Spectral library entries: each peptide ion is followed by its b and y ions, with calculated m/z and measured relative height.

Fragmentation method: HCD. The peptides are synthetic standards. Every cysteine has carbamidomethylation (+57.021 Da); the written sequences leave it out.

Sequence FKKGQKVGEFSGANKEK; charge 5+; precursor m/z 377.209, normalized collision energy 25
147.113; 21% = y(1) | 202.629; 3% = y(3)++ | 231.147; 4% = b(4)++ | 245.133; 6% = y(7)+++ | 259.650; 9% = y(4)++
276.155; 14% = y(2) | 291.848; 5% = b(8)+++ | 294.156; 7% = y(8)+++ | 295.169; 11% = y(5)++ | 323.680; 48% = y(6)++
334.863; 12% = b(9)+++ | 359.224; 3% = b(6)++ | 367.196; 100% = y(7)++ | 383.885; 15% = b(10)+++ | 404.250; 26% = y(3)
408.758; 4% = b(7)++ | 412.896; 10% = b(11)+++ | 431.898; 19% = y(12)+++ | 431.903; 19% = b(12)+++ | 437.269; 8% = b(8)++
440.730; 24% = y(8)++ | 493.591; 7% = y(14)+++ | 493.597; 7% = b(14)+++ | 501.790; 40% = b(9)++ | 518.293; 32% = y(4)
533.762; 13% = y(10)++ | 536.290; 12% = y(15)+++ | 536.295; 12% = b(15)+++ | 575.324; 18% = b(10)++ | 583.296; 4% = y(11)++
589.330; 15% = y(5) | 589.346; 15% = b(5) | 618.840; 3% = b(11)++ | 646.352; 25% = y(6) | 647.344; 44% = y(12)++
647.351; 44% = b(12)++ | 682.870; 5% = b(13)++ | 717.441; 2% = b(6) | 733.384; 16% = y(7) | 739.884; 2% = y(14)++
739.891; 2% = b(14)++ | 880.452; 2% = y(8)

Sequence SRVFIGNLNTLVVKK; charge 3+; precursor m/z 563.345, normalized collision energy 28
147.113; 51% = y(1) | 244.140; 6% = b(2) | 275.208; 23% = y(2) | 330.695; 6% = b(6)++ | 343.209; 5% = b(3)
344.242; 10% = y(6)++ | 374.276; 24% = y(3) | 387.716; 20% = b(7)++ | 401.263; 21% = y(7)++ | 444.259; 17% = b(8)++
457.805; 17% = y(8)++ | 473.345; 34% = y(4) | 490.277; 37% = b(4) | 514.827; 7% = y(9)++ | 543.338; 12% = y(10)++
551.804; 23% = b(10)++ | 586.429; 35% = y(5) | 603.361; 36% = b(5) | 657.880; 3% = b(12)++ | 660.383; 36% = b(6)
687.476; 46% = y(6) | 774.426; 100% = b(7) | 801.519; 56% = y(7) | 887.510; 19% = b(8) | 914.603; 7% = y(8)
1001.553; 7% = b(9) | 1085.668; 2% = y(10) | 1102.600; 4% = b(10) | 1215.684; 3% = b(11)

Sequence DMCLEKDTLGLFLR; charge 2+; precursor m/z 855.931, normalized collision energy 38
175.119; 38% = y(1) | 247.075; 29% = b(2) | 288.203; 11% = y(2) | 407.105; 94% = b(3) | 435.271; 15% = y(3)
520.189; 6% = b(4) | 531.819; 7% = y(9)++ | 548.355; 8% = y(4) | 596.340; 1% = y(10)++ | 605.377; 44% = y(5)
649.232; 3% = b(5) | 652.882; 3% = y(11)++ | 718.461; 27% = y(6) | 732.898; 12% = y(12)++ | 777.327; 2% = b(6)
798.418; 5% = y(13)++ | 819.509; 100% = y(7) | 892.354; 5% = b(7) | 934.536; 92% = y(8) | 993.402; 1% = b(8)
1062.631; 78% = y(9) | 1163.507; 1% = b(10) | 1191.673; 73% = y(10) | 1276.591; 1% = b(11) | 1304.757; 29% = y(11)
1464.788; 9% = y(12)

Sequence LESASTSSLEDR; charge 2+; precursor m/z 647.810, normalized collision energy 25
175.119; 5% = y(1) | 243.134; 87% = b(2) | 290.146; 7% = y(2) | 330.166; 21% = b(3) | 401.203; 9% = b(4)
404.196; 1% = y(7)++ | 419.188; 8% = y(3) | 447.712; 3% = y(8)++ | 483.230; 1% = y(9)++ | 488.235; 5% = b(5)
526.746; 10% = y(10)++ | 532.273; 8% = y(4) | 589.283; 2% = b(6) | 591.268; 5% = y(11)++ | 619.305; 18% = y(5)
676.315; 1% = b(7) | 706.337; 32% = y(6) | 763.347; 1% = b(8) | 807.384; 32% = y(7) | 894.416; 55% = y(8)
965.453; 20% = y(9) | 1005.474; 1% = b(10) | 1052.485; 100% = y(10) | 1120.500; 1% = b(11) | 1181.528; 6% = y(11)

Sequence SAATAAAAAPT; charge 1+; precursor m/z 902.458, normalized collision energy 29
159.076; 2% = b(2) | 217.118; 27% = y(2) | 230.114; 4% = b(3) | 288.155; 6% = y(3) | 331.161; 7% = b(4)
402.198; 20% = b(5) | 473.235; 35% = b(6) | 544.273; 79% = b(7) | 615.310; 100% = b(8) | 686.347; 37% = b(9)

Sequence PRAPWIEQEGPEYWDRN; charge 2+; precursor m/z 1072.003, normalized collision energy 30
254.161; 40% = b(2) | 289.162; 100% = y(2) | 325.198; 25% = b(3) | 404.189; 6% = y(3) | 590.268; 5% = y(4)
608.330; 5% = b(5) | 721.414; 12% = b(6) | 753.331; 24% = y(5) | 850.457; 39% = b(7) | 909.908; 5% = y(14)++
927.926; 8% = b(15)++ | 978.516; 8% = b(8) | 979.427; 8% = y(7) | 1005.977; 49% = b(16)++ | 1023.477; 6% = y(16)++
1036.448; 52% = y(8) | 1107.558; 50% = b(9) | 1164.580; 9% = b(10) | 1165.491; 6% = y(9) | 1293.549; 18% = y(10)
1390.675; 23% = b(12) | 1422.592; 11% = y(11) | 1553.738; 8% = b(13) | 1818.808; 10% = y(14) | 1854.845; 19% = b(15)
1889.845; 5% = y(15)

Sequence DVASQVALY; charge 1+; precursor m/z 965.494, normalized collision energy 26
182.081; 1% = y(1) | 215.103; 11% = b(2) | 286.140; 28% = b(3) | 295.165; 5% = y(2) | 366.202; 2% = y(3)
373.172; 14% = b(4) | 465.271; 5% = y(4) | 501.230; 53% = b(5) | 593.329; 5% = y(5) | 600.299; 92% = b(6)
671.336; 100% = b(7) | 680.361; 4% = y(6) | 751.398; 1% = y(7) | 784.420; 47% = b(8)

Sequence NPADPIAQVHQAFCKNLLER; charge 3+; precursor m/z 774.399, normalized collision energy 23
175.119; 2% = y(1) | 212.103; 20% = b(2) | 283.140; 8% = b(3) | 398.167; 36% = b(4) | 708.364; 3% = y(11)++
857.446; 12% = y(14)++ | 962.515; 100% = y(16)++ | 1020.028; 47% = y(17)++ | 1055.547; 14% = y(18)++

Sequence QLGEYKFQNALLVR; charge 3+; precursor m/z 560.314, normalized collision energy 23
175.119; 5% = y(1) | 194.139; 1% = y(3)++ | 242.150; 16% = b(2) | 250.681; 4% = y(4)++ | 274.187; 9% = y(2)
286.200; 1% = y(5)++ | 299.171; 2% = b(3) | 343.221; 3% = y(6)++ | 387.271; 35% = y(3) | 407.251; 2% = y(7)++
428.214; 1% = b(4) | 433.724; 2% = b(7)++ | 480.785; 4% = y(8)++ | 497.753; 3% = b(8)++ | 500.355; 40% = y(4)
544.832; 18% = y(9)++ | 571.393; 14% = y(5) | 590.293; 1% = b(10)++ | 626.364; 53% = y(10)++ | 646.835; 1% = b(11)++
685.436; 18% = y(6) | 690.885; 5% = y(11)++ | 703.377; 1% = b(12)++ | 719.396; 100% = y(12)++ | 775.938; 10% = y(13)++
813.494; 2% = y(7) | 866.441; 2% = b(7) | 960.562; 3% = y(8)

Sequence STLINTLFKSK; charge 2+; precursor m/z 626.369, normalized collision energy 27
147.113; 17% = y(1) | 189.087; 22% = b(2) | 234.145; 19% = y(2) | 302.171; 49% = b(3) | 362.240; 12% = y(3)
415.255; 18% = b(4) | 475.787; 10% = y(8)++ | 509.308; 12% = y(4) | 532.329; 37% = y(9)++ | 582.853; 9% = y(10)++
622.392; 15% = y(5) | 723.440; 42% = y(6) | 837.483; 100% = y(7) | 950.567; 40% = y(8) | 1063.651; 22% = y(9)

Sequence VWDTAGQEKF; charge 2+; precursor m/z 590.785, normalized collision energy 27
166.086; 3% = y(1) | 286.155; 33% = b(2) | 294.181; 6% = y(2) | 401.182; 9% = b(3) | 423.224; 4% = y(3)
502.230; 3% = b(4) | 508.246; 1% = b(9)++ | 541.251; 8% = y(9)++ | 551.282; 1% = y(4) | 573.267; 2% = b(5)
608.304; 15% = y(5) | 679.341; 12% = y(6) | 758.347; 1% = b(7) | 780.389; 23% = y(7) | 887.389; 3% = b(8)
895.416; 100% = y(8) | 1015.484; 1% = b(9) | 1081.495; 21% = y(9)

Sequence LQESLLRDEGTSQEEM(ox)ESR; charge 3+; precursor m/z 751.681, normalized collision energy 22
175.119; 5% = y(1) | 242.150; 64% = b(2) | 262.151; 5% = y(2) | 371.193; 13% = b(3) | 391.194; 3% = y(3)
458.225; 2% = b(4) | 506.206; 11% = y(8)++ | 538.229; 5% = y(4) | 542.785; 5% = b(9)++ | 571.296; 6% = b(10)++
585.241; 4% = y(10)++ | 621.820; 9% = b(11)++ | 665.336; 7% = b(12)++ | 667.272; 13% = y(5) | 729.365; 11% = b(13)++
785.326; 9% = y(13)++ | 793.886; 8% = b(14)++ | 796.314; 16% = y(6) | 841.868; 16% = y(14)++ | 898.410; 5% = y(15)++
924.373; 8% = y(7) | 941.926; 28% = y(16)++ | 996.447; 10% = b(17)++ | 1006.447; 100% = y(17)++ | 1011.405; 7% = y(8)
1070.477; 8% = y(18)++ | 1242.632; 5% = b(11)